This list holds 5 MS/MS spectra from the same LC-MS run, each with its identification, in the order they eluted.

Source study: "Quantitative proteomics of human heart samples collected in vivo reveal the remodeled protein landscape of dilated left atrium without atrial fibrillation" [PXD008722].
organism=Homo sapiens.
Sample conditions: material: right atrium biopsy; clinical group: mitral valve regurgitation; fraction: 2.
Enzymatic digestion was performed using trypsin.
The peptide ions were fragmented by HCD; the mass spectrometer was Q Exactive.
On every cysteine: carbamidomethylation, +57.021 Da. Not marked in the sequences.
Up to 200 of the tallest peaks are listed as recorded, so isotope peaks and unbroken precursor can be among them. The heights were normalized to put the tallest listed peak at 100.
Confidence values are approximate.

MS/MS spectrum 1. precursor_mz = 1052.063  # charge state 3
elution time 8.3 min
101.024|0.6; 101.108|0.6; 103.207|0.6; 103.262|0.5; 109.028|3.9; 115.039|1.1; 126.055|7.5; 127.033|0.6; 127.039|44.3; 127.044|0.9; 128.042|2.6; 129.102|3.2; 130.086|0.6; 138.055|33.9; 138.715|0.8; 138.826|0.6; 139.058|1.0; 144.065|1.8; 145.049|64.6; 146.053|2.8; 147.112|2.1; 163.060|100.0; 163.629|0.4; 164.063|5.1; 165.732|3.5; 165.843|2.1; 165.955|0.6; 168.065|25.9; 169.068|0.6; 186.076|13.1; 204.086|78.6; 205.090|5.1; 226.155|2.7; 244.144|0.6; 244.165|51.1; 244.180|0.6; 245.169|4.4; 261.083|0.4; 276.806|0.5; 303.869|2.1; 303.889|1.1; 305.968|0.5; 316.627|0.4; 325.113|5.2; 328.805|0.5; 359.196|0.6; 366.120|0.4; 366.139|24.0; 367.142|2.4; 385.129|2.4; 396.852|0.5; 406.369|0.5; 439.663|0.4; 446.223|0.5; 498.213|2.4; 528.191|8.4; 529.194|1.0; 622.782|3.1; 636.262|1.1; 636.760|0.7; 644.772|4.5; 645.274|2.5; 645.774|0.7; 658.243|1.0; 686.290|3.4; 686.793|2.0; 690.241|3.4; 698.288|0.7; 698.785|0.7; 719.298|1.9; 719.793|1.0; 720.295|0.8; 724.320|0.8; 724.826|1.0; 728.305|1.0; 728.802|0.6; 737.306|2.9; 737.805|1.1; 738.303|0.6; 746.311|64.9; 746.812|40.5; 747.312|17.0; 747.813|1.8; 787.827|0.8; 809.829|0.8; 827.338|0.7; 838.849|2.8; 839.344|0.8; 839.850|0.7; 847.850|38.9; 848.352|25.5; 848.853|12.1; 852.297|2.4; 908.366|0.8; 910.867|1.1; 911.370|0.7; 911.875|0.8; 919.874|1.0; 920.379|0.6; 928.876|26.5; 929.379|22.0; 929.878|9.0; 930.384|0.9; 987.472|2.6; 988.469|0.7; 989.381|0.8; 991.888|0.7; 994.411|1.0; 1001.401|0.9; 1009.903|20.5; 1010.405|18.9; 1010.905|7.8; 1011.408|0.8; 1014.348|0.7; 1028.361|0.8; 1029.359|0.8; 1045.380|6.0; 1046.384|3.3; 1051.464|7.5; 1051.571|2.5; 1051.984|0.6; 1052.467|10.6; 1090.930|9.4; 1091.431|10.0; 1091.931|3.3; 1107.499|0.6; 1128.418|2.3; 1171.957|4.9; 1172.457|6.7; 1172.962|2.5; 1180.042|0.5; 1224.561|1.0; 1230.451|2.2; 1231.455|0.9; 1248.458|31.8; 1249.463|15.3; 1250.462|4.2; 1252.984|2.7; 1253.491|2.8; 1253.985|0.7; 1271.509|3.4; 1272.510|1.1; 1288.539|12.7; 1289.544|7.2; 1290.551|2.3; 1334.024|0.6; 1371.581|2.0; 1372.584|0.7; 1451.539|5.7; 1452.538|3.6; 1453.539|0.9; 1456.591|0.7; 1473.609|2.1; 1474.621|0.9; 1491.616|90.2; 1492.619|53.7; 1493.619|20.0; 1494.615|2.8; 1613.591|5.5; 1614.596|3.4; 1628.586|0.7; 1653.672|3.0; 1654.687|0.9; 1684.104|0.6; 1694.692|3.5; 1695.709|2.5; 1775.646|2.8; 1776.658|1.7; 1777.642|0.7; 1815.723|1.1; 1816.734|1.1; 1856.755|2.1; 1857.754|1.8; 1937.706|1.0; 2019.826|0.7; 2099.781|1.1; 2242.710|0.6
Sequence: SCHLCN[+1864.6342]ASDPK via the M+1 peak (confidence 0.90)
Identified fragments: 147.112 [y1], 244.165 [y2], 385.129 [b3], 498.213 [b4], 658.243 [b5], 1045.380 [b9], 129.102 [y1-H2O], 226.155 [y2-H2O], 138.055 [oxonium HexNAc fragment], 144.065 [oxonium HexNAc fragment], 168.065 [oxonium HexNAc-2H2O], 186.076 [oxonium HexNAc-H2O], 204.086 [oxonium HexNAc], 366.139 [oxonium HexHexNAc], 528.191 [oxonium Hex2HexNAc], 644.772 [Y0^2+], 746.311 [Y1^2+], 847.850 [Y2^2+], 928.876 [Y3^2+], 1009.903 [Y4^2+], 1090.930 [Y5^2+], 1288.539 [Y0], 1491.616 [Y1], 1694.692 [Y2], 1856.755 [Y3], 101.108 [immonium K], 139.058 [oxonium HexNAc fragment iso1], 169.068 [oxonium HexNAc-2H2O iso1], 205.090 [oxonium HexNAc iso1], 245.169 [y2 iso1], 367.142 [oxonium HexHexNAc iso1], 529.194 [oxonium Hex2HexNAc iso1], 645.274 [Y0^2+ iso1], 645.774 [Y0^2+ iso2], 746.812 [Y1^2+ iso1], 747.312 [Y1^2+ iso2], 747.813 [Y1^2+ iso3], 848.352 [Y2^2+ iso1], 848.853 [Y2^2+ iso2], 929.379 [Y3^2+ iso1], 929.878 [Y3^2+ iso2], 930.384 [Y3^2+ iso3], 1010.405 [Y4^2+ iso1], 1010.905 [Y4^2+ iso2], 1011.408 [Y4^2+ iso3], 1046.384 [b9 iso1], 1091.431 [Y5^2+ iso1], 1091.931 [Y5^2+ iso2], 1289.544 [Y0 iso1], 1290.551 [Y0 iso2], 1492.619 [Y1 iso1], 1493.619 [Y1 iso2], 1494.615 [Y1 iso3], 1695.709 [Y2 iso1], 1857.754 [Y3 iso1]

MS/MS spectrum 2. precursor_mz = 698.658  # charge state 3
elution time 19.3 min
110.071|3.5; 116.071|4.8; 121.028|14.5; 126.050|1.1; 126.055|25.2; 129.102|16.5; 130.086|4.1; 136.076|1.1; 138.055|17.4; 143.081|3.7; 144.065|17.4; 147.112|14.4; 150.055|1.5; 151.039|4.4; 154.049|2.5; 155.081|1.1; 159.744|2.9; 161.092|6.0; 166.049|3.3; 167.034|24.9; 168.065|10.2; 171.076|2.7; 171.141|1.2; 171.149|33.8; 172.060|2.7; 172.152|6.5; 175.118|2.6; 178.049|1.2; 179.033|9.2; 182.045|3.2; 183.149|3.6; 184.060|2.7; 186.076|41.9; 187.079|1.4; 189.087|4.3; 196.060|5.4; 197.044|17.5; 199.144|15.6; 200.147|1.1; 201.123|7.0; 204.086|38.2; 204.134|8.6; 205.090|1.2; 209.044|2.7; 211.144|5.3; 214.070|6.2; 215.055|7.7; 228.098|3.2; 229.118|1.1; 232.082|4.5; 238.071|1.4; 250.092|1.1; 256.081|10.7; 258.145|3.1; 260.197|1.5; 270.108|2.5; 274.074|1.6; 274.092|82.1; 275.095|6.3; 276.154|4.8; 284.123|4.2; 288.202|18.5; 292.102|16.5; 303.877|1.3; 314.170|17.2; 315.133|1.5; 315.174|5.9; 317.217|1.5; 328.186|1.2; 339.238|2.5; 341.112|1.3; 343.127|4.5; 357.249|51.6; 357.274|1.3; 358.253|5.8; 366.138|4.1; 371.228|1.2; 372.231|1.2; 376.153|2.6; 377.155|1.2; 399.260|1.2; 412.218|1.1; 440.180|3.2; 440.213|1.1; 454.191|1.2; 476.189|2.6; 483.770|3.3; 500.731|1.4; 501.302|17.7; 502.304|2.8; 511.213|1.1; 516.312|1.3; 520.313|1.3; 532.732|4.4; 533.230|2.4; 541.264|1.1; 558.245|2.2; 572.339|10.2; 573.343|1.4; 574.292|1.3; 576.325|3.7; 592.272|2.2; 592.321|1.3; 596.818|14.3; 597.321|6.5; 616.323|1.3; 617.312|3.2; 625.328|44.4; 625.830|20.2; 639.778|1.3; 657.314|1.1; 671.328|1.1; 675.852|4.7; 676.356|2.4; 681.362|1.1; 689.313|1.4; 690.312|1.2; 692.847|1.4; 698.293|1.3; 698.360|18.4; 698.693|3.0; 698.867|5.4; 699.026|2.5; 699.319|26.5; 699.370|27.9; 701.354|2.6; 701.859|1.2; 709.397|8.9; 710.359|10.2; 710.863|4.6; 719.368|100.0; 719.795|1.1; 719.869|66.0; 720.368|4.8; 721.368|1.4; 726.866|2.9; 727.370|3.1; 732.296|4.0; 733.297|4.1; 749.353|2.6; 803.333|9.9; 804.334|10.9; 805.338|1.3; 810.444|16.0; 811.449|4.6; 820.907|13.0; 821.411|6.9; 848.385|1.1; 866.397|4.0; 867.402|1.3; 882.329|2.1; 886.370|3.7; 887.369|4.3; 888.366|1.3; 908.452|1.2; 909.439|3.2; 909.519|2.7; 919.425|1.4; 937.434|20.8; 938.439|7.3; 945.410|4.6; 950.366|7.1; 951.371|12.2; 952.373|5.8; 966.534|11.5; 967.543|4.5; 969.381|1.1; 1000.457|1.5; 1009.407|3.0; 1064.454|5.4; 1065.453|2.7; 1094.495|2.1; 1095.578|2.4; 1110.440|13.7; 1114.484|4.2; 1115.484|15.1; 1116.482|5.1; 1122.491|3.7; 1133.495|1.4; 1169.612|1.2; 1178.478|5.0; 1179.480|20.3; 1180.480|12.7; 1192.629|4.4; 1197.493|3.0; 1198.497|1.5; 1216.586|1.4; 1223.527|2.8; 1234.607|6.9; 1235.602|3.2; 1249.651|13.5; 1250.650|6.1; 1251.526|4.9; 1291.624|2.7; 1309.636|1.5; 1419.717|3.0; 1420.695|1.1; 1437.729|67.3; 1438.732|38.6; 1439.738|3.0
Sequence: STGPEGVTHAPSLGK with O-linked sugar of composition HexNAc1Hex1NeuAc1 (+656.228 Da) (unlocalised) (confidence 0.90)
Identified fragments: 147.112 [y1], 204.134 [y2], 501.302 [y5], 572.339 [y6], 709.397 [y7], 810.444 [y8], 909.519 [y9], 966.534 [y10], 483.770 [y10^2+], 1192.629 [y12], 596.818 [y12^2+], 1249.651 [y13], 625.328 [y13^2+], 675.852 [y14^2+], 189.087 [b2], 866.397 [b9], 937.434 [b10], 1234.607 [b13], 1291.624 [b14], 129.102 [y1-H2O], 130.086 [y1-NH3], 171.076 [b2-H2O], 228.098 [b3-H2O], 161.092 [a2], 909.439 [a10], 138.055 [oxonium HexNAc fragment], 144.065 [oxonium HexNAc fragment], 168.065 [oxonium HexNAc-2H2O], 186.076 [oxonium HexNAc-H2O], 204.086 [oxonium HexNAc], 274.092 [oxonium NeuAc-H2O], 292.102 [oxonium NeuAc], 366.138 [oxonium HexHexNAc], 719.368 [Y0^2+], 820.907 [Y1^2+], 1437.729 [Y0], 155.081 [internal GP], 201.123 [internal VT], 258.145 [internal GVT], 284.123 [internal GPE], 110.071 [immonium H], 187.079 [oxonium HexNAc-H2O iso1], 205.090 [oxonium HexNAc iso1], 275.095 [oxonium NeuAc-H2O iso1], 502.304 [y5 iso1], 573.343 [y6 iso1], 597.321 [y12^2+ iso1], 625.830 [y13^2+ iso1], 676.356 [y14^2+ iso1], 719.869 [Y0^2+ iso1], 720.368 [Y0^2+ iso2], 811.449 [y8 iso1], 821.411 [Y1^2+ iso1], 867.402 [b9 iso1], 938.439 [b10 iso1], 967.543 [y10 iso1], 1235.602 [b13 iso1], 1250.650 [y13 iso1], 1438.732 [Y0 iso1], 1439.738 [Y0 iso2]

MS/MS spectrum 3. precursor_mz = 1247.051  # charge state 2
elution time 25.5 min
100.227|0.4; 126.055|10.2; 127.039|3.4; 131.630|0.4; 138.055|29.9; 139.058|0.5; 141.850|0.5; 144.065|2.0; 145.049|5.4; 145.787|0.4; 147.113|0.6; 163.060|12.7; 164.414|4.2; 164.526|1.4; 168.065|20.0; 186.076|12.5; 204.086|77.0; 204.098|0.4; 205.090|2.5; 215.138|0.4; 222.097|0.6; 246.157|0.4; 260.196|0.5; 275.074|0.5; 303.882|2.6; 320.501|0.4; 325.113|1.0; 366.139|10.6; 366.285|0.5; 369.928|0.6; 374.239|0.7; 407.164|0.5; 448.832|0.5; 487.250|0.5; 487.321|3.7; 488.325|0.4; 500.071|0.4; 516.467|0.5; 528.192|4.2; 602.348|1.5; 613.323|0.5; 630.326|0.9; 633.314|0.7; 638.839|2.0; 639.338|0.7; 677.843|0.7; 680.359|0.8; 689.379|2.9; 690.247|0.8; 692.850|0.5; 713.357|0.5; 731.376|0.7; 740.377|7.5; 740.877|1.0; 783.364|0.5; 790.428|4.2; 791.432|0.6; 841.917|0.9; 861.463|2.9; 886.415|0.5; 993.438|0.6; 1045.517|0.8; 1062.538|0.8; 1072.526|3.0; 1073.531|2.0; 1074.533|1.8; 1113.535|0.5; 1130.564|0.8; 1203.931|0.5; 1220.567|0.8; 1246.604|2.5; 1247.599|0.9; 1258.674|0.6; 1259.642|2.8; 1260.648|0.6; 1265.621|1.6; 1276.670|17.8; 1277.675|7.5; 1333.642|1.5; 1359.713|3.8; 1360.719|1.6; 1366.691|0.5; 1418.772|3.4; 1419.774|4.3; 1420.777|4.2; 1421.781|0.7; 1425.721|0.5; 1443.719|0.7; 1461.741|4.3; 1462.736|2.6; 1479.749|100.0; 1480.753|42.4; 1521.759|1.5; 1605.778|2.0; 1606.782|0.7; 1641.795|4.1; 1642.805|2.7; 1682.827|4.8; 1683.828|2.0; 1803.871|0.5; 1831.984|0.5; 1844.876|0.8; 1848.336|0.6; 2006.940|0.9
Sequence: ITSN[+1216.4229]ATSDLNIK (confidence 0.90)
Identified fragments: 487.321 [y4], 602.348 [y5], 689.379 [y6], 790.428 [y7], 861.463 [y8], 138.055 [oxonium HexNAc fragment], 144.065 [oxonium HexNAc fragment], 168.065 [oxonium HexNAc-2H2O], 186.076 [oxonium HexNAc-H2O], 204.086 [oxonium HexNAc], 366.139 [oxonium HexHexNAc], 528.192 [oxonium Hex2HexNAc], 638.839 [Y0^2+], 740.377 [Y1^2+], 1276.670 [Y0], 1479.749 [Y1], 1682.827 [Y2], 139.058 [oxonium HexNAc fragment iso1], 205.090 [oxonium HexNAc iso1], 488.325 [y4 iso1], 639.338 [Y0^2+ iso1], 740.877 [Y1^2+ iso1], 791.432 [y7 iso1], 1277.675 [Y0 iso1], 1480.753 [Y1 iso1], 1683.828 [Y2 iso1]

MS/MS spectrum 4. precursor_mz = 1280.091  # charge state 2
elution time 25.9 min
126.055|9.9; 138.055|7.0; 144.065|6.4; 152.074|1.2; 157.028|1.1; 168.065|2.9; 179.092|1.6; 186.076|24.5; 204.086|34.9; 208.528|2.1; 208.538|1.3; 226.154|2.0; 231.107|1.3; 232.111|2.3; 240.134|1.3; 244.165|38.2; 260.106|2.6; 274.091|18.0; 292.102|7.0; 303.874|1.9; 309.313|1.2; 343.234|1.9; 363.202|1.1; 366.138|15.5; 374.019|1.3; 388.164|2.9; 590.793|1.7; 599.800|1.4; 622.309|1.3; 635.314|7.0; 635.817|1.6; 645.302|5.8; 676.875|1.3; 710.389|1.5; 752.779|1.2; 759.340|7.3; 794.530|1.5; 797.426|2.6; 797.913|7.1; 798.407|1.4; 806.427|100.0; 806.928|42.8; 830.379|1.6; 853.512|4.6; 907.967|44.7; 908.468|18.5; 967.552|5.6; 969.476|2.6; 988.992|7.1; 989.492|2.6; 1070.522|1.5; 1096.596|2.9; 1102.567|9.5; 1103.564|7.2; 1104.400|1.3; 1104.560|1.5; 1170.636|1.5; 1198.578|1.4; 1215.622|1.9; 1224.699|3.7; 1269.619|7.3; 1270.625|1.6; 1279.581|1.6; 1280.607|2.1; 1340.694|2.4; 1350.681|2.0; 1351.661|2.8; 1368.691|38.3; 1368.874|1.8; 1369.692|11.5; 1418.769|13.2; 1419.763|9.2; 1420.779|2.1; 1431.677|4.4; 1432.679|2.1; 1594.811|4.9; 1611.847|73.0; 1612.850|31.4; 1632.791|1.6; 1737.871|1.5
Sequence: CVQKENPLT[+947.3230]QAVPK (confidence 0.90)
Identified fragments: 244.165 [y2], 343.234 [y3], 853.512 [y8], 967.552 [y9], 1096.596 [y10], 1224.699 [y11], 676.875 [y12^2+], 260.106 [b2], 388.164 [b3], 645.302 [b5], 759.340 [b6], 969.476 [b8], 1070.522 [b9], 1198.578 [b10], 599.800 [b10^2+], 1269.619 [b11], 635.314 [b11^2+], 1368.691 [b12], 226.154 [y2-H2O], 590.793 [b10-H2O^2+], 1350.681 [b12-H2O], 1351.661 [b12-NH3], 232.111 [a2], 1340.694 [a12], 138.055 [oxonium HexNAc fragment], 144.065 [oxonium HexNAc fragment], 168.065 [oxonium HexNAc-2H2O], 186.076 [oxonium HexNAc-H2O], 204.086 [oxonium HexNAc], 274.091 [oxonium NeuAc-H2O], 292.102 [oxonium NeuAc], 366.138 [oxonium HexHexNAc], 806.427 [Y0^2+], 907.967 [Y1^2+], 1611.847 [Y0], 635.817 [b11^2+ iso1], 806.928 [Y0^2+ iso1], 908.468 [Y1^2+ iso1], 1270.625 [b11 iso1], 1369.692 [b12 iso1], 1612.850 [Y0 iso1]

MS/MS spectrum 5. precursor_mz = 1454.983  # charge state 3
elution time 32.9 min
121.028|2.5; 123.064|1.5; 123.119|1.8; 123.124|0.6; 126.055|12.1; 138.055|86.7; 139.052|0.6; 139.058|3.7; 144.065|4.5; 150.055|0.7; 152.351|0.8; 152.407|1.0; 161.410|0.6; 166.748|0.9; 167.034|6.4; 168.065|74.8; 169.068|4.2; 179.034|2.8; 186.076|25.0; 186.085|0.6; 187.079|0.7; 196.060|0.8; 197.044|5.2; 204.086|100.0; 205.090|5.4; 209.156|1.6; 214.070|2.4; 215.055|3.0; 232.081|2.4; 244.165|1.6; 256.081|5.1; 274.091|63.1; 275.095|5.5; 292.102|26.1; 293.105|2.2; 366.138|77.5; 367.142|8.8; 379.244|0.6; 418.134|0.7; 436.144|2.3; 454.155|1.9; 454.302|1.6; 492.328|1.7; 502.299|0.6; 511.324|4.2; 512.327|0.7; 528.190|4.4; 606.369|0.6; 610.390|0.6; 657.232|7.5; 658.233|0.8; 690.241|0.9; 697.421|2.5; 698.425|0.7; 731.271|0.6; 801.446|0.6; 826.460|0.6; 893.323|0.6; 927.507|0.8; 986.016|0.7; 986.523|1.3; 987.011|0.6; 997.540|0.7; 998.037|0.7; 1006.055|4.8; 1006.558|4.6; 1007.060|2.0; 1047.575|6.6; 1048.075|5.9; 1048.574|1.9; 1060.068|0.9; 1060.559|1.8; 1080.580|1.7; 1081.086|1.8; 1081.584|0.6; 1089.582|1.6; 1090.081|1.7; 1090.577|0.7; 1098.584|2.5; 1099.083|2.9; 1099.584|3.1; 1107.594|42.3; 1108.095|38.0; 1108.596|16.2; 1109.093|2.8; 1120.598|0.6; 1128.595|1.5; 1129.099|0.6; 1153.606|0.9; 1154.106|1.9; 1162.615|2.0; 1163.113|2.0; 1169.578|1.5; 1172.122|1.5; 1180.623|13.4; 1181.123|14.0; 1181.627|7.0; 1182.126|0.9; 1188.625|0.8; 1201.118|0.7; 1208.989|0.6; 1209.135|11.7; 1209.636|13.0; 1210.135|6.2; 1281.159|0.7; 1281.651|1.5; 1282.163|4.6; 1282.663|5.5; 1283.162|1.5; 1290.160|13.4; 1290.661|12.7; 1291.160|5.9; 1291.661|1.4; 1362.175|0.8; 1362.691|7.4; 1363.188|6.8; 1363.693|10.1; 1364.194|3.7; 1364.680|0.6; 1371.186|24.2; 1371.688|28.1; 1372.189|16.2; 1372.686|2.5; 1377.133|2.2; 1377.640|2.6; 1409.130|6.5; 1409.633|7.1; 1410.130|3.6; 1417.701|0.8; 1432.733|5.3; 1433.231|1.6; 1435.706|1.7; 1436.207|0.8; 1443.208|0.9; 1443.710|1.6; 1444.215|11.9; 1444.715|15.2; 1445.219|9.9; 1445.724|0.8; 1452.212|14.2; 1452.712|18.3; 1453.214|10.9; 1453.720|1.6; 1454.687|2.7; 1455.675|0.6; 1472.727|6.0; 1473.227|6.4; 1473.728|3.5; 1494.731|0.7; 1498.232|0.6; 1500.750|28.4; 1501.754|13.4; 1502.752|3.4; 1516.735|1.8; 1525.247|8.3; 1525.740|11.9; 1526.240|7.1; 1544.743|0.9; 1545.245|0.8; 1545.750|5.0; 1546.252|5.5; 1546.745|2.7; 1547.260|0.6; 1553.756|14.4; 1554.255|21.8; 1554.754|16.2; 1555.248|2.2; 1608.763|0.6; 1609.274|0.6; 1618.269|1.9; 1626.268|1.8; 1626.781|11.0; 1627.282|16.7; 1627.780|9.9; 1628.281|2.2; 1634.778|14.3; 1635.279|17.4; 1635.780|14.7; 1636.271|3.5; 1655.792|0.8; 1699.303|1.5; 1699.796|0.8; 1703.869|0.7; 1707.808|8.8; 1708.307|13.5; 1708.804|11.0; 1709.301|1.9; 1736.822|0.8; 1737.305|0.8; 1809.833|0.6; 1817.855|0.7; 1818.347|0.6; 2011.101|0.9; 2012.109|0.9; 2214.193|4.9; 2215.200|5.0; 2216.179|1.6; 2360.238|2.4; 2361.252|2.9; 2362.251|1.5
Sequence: KLHINHNN[+2350.8304]LTESVGPLPK via the M+1 peak (confidence 0.90)
Identified fragments: 244.165 [y2], 454.302 [y4], 511.324 [y5], 697.421 [y7], 492.328 [b4], 138.055 [oxonium HexNAc fragment], 144.065 [oxonium HexNAc fragment], 168.065 [oxonium HexNAc-2H2O], 186.076 [oxonium HexNAc-H2O], 204.086 [oxonium HexNAc], 274.091 [oxonium NeuAc-H2O], 292.102 [oxonium NeuAc], 366.138 [oxonium HexHexNAc], 528.190 [oxonium Hex2HexNAc], 657.232 [oxonium HexHexNAcNeuAc], 1006.055 [Y0^2+], 1107.594 [Y1^2+], 1180.623 [Y1+Fuc^2+], 1209.135 [Y2^2+], 1282.163 [Y2+Fuc^2+], 1290.160 [Y3^2+], 1371.186 [Y4^2+], 1452.212 [Y5^2+], 2214.193 [Y1], 2360.238 [Y1+Fuc], 139.058 [oxonium HexNAc fragment iso1], 169.068 [oxonium HexNAc-2H2O iso1], 187.079 [oxonium HexNAc-H2O iso1], 205.090 [oxonium HexNAc iso1], 275.095 [oxonium NeuAc-H2O iso1], 293.105 [oxonium NeuAc iso1], 367.142 [oxonium HexHexNAc iso1], 512.327 [y5 iso1], 658.233 [oxonium HexHexNAcNeuAc iso1], 698.425 [y7 iso1], 1006.558 [Y0^2+ iso1], 1007.060 [Y0^2+ iso2], 1108.095 [Y1^2+ iso1], 1108.596 [Y1^2+ iso2], 1109.093 [Y1^2+ iso3], 1181.123 [Y1+Fuc^2+ iso1], 1181.627 [Y1+Fuc^2+ iso2], 1182.126 [Y1+Fuc^2+ iso3], 1209.636 [Y2^2+ iso1], 1210.135 [Y2^2+ iso2], 1282.663 [Y2+Fuc^2+ iso1], 1283.162 [Y2+Fuc^2+ iso2], 1290.661 [Y3^2+ iso1], 1291.160 [Y3^2+ iso2], 1291.661 [Y3^2+ iso3], 1371.688 [Y4^2+ iso1], 1372.189 [Y4^2+ iso2], 1372.686 [Y4^2+ iso3], 1452.712 [Y5^2+ iso1], 1453.214 [Y5^2+ iso2], 1453.720 [Y5^2+ iso3], 2215.200 [Y1 iso1], 2361.252 [Y1+Fuc iso1], 2362.251 [Y1+Fuc iso2]